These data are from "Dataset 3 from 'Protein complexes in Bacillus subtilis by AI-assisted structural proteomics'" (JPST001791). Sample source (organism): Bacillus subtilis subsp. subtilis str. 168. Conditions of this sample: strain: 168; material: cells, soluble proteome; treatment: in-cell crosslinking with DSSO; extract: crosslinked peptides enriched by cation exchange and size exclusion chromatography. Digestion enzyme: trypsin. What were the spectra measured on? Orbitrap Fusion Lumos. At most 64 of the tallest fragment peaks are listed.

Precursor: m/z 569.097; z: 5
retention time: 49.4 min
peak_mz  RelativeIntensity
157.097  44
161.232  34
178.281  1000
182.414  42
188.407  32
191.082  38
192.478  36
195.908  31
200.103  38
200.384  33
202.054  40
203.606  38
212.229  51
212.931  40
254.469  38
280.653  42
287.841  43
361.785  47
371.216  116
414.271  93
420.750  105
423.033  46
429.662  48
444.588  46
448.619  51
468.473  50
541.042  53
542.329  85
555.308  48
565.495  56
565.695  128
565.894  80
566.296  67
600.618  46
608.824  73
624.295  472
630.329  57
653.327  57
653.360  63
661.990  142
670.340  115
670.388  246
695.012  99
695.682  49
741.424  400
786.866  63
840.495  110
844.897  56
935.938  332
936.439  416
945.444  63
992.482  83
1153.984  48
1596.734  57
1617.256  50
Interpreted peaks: y4 (414.271); y5 (542.329); y6 (670.388); y7 (741.424); y7++ (371.216); y8 (840.495); y8++ (420.750); y6-NH3 (653.360); b19-H2O++ (935.938); b20-H2O++ (992.482); a2 (157.097); precursor-H2O^5 (565.495); precursor-NH3^5 (565.695); precursor-NH3^5 isotope (565.894); b19-H2O++ isotope (936.439)
Suggested sequence: SPFGGGVHTPELHADSLEGLVAQQPGIK
How sure: possible, 60%
Other contenders: nothing close
Neutral mass: 2840.449 Da